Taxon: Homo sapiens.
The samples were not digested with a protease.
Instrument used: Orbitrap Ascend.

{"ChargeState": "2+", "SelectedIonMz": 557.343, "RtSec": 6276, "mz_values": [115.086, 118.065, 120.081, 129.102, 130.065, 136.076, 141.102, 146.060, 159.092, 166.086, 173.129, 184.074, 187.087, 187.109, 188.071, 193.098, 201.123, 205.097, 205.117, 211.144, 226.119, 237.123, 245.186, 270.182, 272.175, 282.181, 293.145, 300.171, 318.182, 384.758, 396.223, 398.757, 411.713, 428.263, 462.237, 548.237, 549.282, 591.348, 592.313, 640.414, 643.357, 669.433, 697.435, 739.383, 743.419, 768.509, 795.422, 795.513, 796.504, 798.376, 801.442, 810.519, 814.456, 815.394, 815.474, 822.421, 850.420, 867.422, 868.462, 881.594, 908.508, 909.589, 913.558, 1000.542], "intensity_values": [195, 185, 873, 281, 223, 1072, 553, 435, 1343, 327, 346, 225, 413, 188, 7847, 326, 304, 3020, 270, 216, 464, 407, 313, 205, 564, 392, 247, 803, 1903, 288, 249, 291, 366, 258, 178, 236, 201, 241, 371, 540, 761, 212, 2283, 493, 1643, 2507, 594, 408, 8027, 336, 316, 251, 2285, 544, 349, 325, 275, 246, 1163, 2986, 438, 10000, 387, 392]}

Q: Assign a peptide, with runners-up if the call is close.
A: VTARLVGVLW (0.99)

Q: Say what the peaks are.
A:
immonium W 159.092
a2 173.129
y1-H2O 187.087
b2 201.123
y1 205.097
int. LVG 270.182
y2-H2O 300.171
y2 318.182
b8²⁺ 398.757
b4 428.263
b6 640.414
b7 697.435
a8 768.509
b8 796.504
a9 881.594
b9 909.589
y8 913.558

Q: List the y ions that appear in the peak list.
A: y1, y2 and y8.

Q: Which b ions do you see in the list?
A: b2, b4, b6, b7, b8 and b9.